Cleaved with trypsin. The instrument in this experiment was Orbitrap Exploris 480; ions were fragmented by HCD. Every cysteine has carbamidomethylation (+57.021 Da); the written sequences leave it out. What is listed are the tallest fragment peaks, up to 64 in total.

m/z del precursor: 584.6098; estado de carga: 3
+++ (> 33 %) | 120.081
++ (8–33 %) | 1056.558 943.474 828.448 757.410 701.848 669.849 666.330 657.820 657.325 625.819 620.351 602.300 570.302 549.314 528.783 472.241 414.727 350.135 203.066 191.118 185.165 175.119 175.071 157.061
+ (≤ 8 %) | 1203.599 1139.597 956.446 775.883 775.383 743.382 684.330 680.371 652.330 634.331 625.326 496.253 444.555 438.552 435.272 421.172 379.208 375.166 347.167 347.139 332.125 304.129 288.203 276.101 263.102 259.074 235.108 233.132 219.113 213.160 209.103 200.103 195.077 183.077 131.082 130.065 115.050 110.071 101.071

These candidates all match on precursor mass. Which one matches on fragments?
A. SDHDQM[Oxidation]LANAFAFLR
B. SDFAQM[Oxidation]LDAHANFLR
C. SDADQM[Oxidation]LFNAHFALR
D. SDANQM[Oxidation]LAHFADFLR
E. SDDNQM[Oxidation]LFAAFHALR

SDFAQM[Oxidation]LDAHANFLR, labeled B. Matched fragment ions of the b and y series: 5 for A, 21 for B, 6 for C, 5 for D and 4 for E.

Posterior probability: 99%
Peak labels: 101.071 [immonium Q] | 110.071 [immonium H] | 120.081 [immonium F] | 175.071 [a2+] | 175.119 [y1+] | 191.118 [internal-FA-CO] | 200.103 [internal-AQ] | 203.066 [b2+] | 209.103 [internal-AH] | 219.113 [internal-FA] | 235.108 [internal-DF-CO] | 263.102 [internal-DF] | 276.101 [internal-QM[Oxidation]] | 288.203 [y2+] | 332.125 [b3-H2O+] | 347.139 [internal-AQM[Oxidation]] | 350.135 [b3+] | 379.208 [y6++] | 414.727 [y7++] | 421.172 [b4+] | 435.272 [y3+] | 472.241 [y8++] | 528.783 [y9++] | 549.314 [y4+] | 570.302 [y10-CH4SO++] | 602.300 [y10++] | 620.351 [y5+] | 634.331 [y11-CH4SO++] | 657.325 [y11-H2O++] | 657.820 [y11-NH3++] | 666.330 [y11++] | 669.849 [y12-CH4SO++] | 701.848 [y12++] | 743.382 [y13-CH4SO++] | 757.410 [y6+] | 775.383 [y13++] | 775.883 [y13++ M+1] | 828.448 [y7+] | 943.474 [y8+] | 1056.558 [y9+] | 1139.597 [y10-CH4SO+] | 1203.599 [y10+]